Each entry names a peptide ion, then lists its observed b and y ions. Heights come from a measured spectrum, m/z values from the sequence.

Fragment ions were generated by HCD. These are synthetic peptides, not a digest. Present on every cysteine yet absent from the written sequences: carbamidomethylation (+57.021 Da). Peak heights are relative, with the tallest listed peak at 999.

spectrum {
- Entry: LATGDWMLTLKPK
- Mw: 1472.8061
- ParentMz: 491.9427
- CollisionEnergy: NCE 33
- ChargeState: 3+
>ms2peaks
147.1128 106 <y_1>
185.1284 494 <b_2>
244.1656 999 <y_2>
286.1761 48 <b_3>
293.6998 58 <y_5++>
350.2418 37 <y_6++>
372.2605 395 <y_3>
415.7621 18 <y_7++>
458.2245 53 <b_5>
485.3446 267 <y_4>
508.8017 112 <y_8++>
566.3152 80 <y_9++>
586.3923 904 <y_5>
594.8259 178 <y_10++>
644.3038 56 <b_6>
645.3497 375 <y_11++>
680.8683 163 <y_12++>
699.4763 898 <y_6>
775.3444 77 <b_7>
830.5168 461 <y_7>
1016.5961 156 <y_8>
1131.6230 59 <y_9>
1188.6445 84 <y_10>
}

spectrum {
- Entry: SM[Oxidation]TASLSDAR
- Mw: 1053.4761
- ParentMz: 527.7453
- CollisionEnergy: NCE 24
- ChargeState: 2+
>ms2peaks
175.1190 9 <y_1>
235.0747 503 <b_2>
246.1561 218 <y_2>
336.1224 187 <b_3>
361.1830 29 <y_3>
407.1595 105 <b_4>
448.2150 185 <y_4>
484.2293 49 <y_9++>
494.1915 31 <b_5>
561.2991 150 <y_5>
607.2756 19 <b_6>
648.3311 560 <y_6>
719.3682 365 <y_7>
809.3345 28 <b_8>
820.4159 999 <y_8>
}

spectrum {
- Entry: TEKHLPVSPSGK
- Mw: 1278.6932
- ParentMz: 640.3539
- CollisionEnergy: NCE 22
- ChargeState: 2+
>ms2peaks
359.1925 176 <b_3>
388.2191 154 <y_4>
475.2511 63 <y_5>
496.2514 137 <b_4>
525.3087 570 <y_10++>
609.3355 642 <b_5>
671.3723 999 <y_7>
784.4564 231 <y_8>
805.4567 119 <b_7>
892.4887 64 <b_8>
921.5153 430 <y_9>
}

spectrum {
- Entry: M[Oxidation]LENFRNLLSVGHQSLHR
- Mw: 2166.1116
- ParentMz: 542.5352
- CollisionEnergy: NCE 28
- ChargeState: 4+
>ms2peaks
175.1190 106 <y_1>
261.1267 89 <b_2>
320.6799 26 <y_5++>
389.2094 93 <y_6++>
390.1693 54 <b_3>
417.7201 117 <y_7++>
425.2619 28 <y_3>
454.2530 11 <y_12+++>
461.2160 39 <b_7++>
467.2543 52 <y_8++>
506.2867 44 <y_13+++>
509.9294 27 <b_13+++>
510.7703 448 <y_9++>
512.2939 174 <y_4>
517.7581 61 <b_8++>
552.6156 20 <b_14+++>
555.3095 103 <y_14+++>
567.3123 188 <y_10++>
574.3000 16 <b_9++>
581.6263 14 <b_15+++>
593.3238 344 <y_15+++>
617.8161 10 <b_10++>
623.8544 20 <y_11++>
636.3380 999 <y_16+++>
640.3525 182 <y_5>
674.0327 329 <y_17+++>
680.8759 19 <y_12++>
695.8610 10 <b_12++>
764.3904 20 <b_13++>
777.4114 31 <y_6>
834.4329 46 <y_7>
921.4247 19 <b_7>
928.4778 16 <b_16++>
1020.5333 15 <y_9>
1034.5088 10 <b_8>
}

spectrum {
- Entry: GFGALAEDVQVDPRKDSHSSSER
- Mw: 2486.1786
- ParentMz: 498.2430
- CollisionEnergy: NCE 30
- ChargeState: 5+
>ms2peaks
175.1190 74 <y_1>
205.0972 95 <b_2>
262.1186 116 <b_3>
333.1557 113 <b_4>
351.6619 39 <y_6++>
395.1779 134 <y_7++>
429.2130 999 <y_11+++>
446.2398 79 <b_5>
478.2256 68 <y_4>
500.5781 108 <y_13+++>
517.2769 66 <b_6>
543.2643 254 <y_14+++>
565.2576 168 <y_5>
576.2871 123 <y_15+++>
614.6294 223 <y_16+++>
643.3158 838 <y_11++>
646.3195 31 <b_7>
657.6436 114 <y_17+++>
681.3226 153 <y_18+++>
700.8293 56 <y_12++>
750.3635 105 <y_13++>
761.3464 69 <b_8>
789.3486 56 <y_7>
814.3928 166 <y_14++>
863.9270 19 <y_15++>
921.4404 45 <y_16++>
}

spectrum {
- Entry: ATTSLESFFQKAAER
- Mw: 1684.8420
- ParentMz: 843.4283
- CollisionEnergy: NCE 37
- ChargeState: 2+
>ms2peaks
173.0921 212 <b_2>
175.1190 272 <y_1>
304.1616 56 <y_2>
361.1718 60 <b_4>
375.1987 157 <y_3>
425.2325 30 <y_7++>
446.2358 302 <y_4>
474.2558 13 <b_5>
498.7667 40 <y_8++>
542.2827 100 <y_9++>
574.3307 262 <y_5>
603.2985 11 <b_6>
606.8040 75 <y_10++>
663.3461 51 <y_11++>
702.3893 290 <y_6>
706.8621 80 <y_12++>
757.3859 56 <y_13++>
807.9097 27 <y_14++>
849.4577 552 <y_7>
996.5261 445 <y_8>
1083.5582 999 <y_9>
1212.6007 889 <y_10>
1325.6848 217 <y_11>
1412.7168 185 <y_12>
1513.7645 95 <y_13>
}

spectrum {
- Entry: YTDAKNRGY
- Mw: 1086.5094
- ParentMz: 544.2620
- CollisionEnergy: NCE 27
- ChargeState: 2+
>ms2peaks
265.1183 408 <b_2>
380.1452 338 <b_3>
412.2065 587 <y_7++>
462.7303 999 <y_8++>
509.2467 290 <y_4>
637.3416 317 <y_5>
708.3787 426 <y_6>
823.4057 852 <y_7>
924.4534 320 <y_8>
}

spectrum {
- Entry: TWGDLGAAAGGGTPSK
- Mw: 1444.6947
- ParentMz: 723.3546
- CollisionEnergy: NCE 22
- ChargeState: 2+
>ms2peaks
147.1128 46 <y_1>
234.1448 32 <y_2>
288.1343 852 <b_2>
331.1976 350 <y_3>
345.1557 91 <b_3>
432.2453 55 <y_4>
460.1827 285 <b_4>
489.2667 42 <y_5>
546.2882 108 <y_6>
573.2667 355 <b_5>
579.7911 72 <y_14++>
603.3097 407 <y_7>
630.2882 99 <b_6>
672.8307 153 <y_15++>
674.3468 390 <y_8>
701.3253 180 <b_7>
745.3839 459 <y_9>
772.3624 167 <b_8>
816.4210 260 <y_10>
843.3995 135 <b_9>
873.4424 948 <y_11>
900.4210 29 <b_10>
957.4424 17 <b_11>
986.5266 248 <y_12>
1014.4639 34 <b_12>
1101.5535 104 <y_13>
1115.5116 145 <b_13>
1158.5750 999 <y_14>
1299.5964 19 <b_15>
}

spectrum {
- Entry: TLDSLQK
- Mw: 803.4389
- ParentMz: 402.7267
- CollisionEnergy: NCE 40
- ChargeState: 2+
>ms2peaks
147.1128 615 <y_1>
215.1390 469 <b_2>
275.1714 772 <y_2>
330.1660 59 <b_3>
388.2554 290 <y_3>
475.2875 514 <y_4>
590.3144 999 <y_5>
703.3985 157 <y_6>
}